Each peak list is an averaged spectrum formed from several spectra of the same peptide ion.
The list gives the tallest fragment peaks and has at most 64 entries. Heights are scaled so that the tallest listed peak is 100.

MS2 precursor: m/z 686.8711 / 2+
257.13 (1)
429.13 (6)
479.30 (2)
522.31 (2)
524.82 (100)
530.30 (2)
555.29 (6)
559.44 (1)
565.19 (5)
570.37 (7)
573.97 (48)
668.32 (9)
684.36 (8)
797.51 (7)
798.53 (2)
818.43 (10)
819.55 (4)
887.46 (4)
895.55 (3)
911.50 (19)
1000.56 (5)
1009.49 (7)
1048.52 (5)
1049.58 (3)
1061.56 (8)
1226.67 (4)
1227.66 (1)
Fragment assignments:
555.29: y4
668.32: y5
895.55: y7
1009.49: y8
573.97: y9(2+)
818.43: b7
1226.67: b10
257.13: y2-H2O
570.37: y5-H3PO4
684.36: y6-H3PO4
797.51: y7-H3PO4
911.50: y8-H3PO4
1048.52: y9-H3PO4
524.82: y9-H3PO4(2+)
887.46: b8-H3PO4
1000.56: b9-H3PO4
798.53: y7-H3PO4 M+1
819.55: b7 M+1
1049.58: y9-H3PO4 M+1
1227.66: b10 M+1
Shortlist:
1) IIHNINLS[Phospho]IQK (0.99)
Chemical formula: C58H102N17O19P
Calculated mass: 1371.7276 Da
Backbone bonds with an ion: 6 of 10
Order not fixed by the main ion series: I5-N6, S8-Q10

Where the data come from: The sample material stems from Plasmodium falciparum. The experiment used CID for fragmentation. MS2 resolution: low (0.5 m/z tolerance).